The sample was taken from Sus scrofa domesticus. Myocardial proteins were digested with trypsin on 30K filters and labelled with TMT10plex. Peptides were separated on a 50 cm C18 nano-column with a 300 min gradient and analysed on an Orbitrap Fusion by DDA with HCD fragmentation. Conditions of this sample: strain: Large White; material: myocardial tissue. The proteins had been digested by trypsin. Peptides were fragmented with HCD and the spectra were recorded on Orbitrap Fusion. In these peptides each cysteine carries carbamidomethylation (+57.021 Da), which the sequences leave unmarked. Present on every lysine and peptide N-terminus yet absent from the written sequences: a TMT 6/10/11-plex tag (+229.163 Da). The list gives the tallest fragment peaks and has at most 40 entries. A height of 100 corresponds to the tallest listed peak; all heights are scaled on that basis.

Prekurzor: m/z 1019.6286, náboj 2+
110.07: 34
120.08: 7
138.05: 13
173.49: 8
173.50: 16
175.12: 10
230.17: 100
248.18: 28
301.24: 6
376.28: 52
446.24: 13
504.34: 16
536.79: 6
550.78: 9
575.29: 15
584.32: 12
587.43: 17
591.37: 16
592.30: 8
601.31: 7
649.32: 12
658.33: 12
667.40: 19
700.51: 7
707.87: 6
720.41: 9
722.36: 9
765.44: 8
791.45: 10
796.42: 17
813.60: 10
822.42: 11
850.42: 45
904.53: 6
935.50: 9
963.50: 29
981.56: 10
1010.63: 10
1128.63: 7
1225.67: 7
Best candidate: KLLSSFLAESQK
Certainty: near certain, 99%
Not ruled out: n/a
Modifications: only the fixed ones
Chemical formula: C85[13C]12H163N18[15N]3O25
Error: -0.8 ppm
Backbone bonds with an ion: 9 of 11
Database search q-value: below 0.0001
From protein: Acyl-CoA thioesterase 9 (ACOT9, A0A8W4FG64)
Marked peaks:
120.08: Imm-F
230.17: intact tag
376.28: y(1)
504.34: y(2)
587.43: b(1)
591.37: y(3)
700.51: b(2)
720.41: y(4)
791.45: y(5)
813.60: b(3)
904.53: y(6)
1010.63: parent-H2O^2
1225.67: y(9)